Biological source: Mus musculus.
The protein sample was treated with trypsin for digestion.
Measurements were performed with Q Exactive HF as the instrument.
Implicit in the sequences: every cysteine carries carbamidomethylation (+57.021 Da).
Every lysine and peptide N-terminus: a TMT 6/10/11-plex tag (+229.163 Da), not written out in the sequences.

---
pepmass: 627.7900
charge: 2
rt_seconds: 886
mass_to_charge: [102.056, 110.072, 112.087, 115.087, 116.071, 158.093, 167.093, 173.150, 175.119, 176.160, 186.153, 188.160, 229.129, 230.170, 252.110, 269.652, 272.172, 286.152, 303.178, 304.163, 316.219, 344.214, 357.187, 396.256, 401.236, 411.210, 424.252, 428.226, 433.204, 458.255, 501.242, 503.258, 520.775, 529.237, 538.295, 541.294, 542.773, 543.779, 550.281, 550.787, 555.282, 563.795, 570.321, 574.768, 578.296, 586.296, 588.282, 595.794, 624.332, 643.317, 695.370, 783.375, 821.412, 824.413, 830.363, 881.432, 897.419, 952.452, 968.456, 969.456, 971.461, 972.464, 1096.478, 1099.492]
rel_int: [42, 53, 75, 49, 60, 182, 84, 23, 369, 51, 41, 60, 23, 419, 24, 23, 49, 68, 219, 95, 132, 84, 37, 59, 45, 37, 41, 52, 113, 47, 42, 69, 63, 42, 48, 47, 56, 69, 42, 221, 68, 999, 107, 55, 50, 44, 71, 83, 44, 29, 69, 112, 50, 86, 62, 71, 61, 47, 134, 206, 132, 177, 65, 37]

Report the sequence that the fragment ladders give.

The precursor appears at m/z 627.7900 with charge 2+; its neutral mass is 1253.565 Da.

Starting from water plus a proton (19.018), the y series reads from the C-terminus:
y1 175.119: +156.101 = R
y(n) 303.178: +128.059 = a gap that may be Q, or A + G (this step gives no order)
y(n) 503.258: +200.080 = a gap that may be A + E (this step gives no order)
Delta mass, final y ion to intact peptide (MH+): 751.31 = a gap (residues unknown)

Stepping through the b ions from the N-terminus, beginning from a proton (1.007):
b1 344.214: +343.207 = N with the terminal +229.16
b2 401.236: +57.022 = G
b3 458.255: +57.019 = G

Between the cleavages of b 458.255 and y 503.258, by the precursor mass: 294.07 = possibly M(+15.99) + M(+15.99)

Result: NGG[294.07 Da][200.080 Da][128.059 Da]R, incomplete where a mass is shown.

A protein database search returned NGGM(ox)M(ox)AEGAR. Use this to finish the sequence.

M(ox)M(ox) accounts for the 294.07 gap (calc. 294.071).
AE accounts for the 200.080 gap (calc. 200.080).
GA accounts for the 128.059 gap (calc. 128.059).
The whole peptide comes to 1253.570 Da, against 1253.565 measured.

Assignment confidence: 90%
Fragment assignments:
whole tag: 230.17
y1+: 175.12
y3+: 303.18
y1-NH3+: 158.09
a1+: 316.22
b1+: 344.21
precursor-CH4SO++: 595.79
imm(R-NH3): 112.09
y5+: 503.26
y3-NH3+: 286.15
b3+: 458.26
b4-CH4SO+: 541.29
b2+: 401.24
y6-CH4SO+: 586.30
imm(E): 102.06
y2-NH3+: 229.13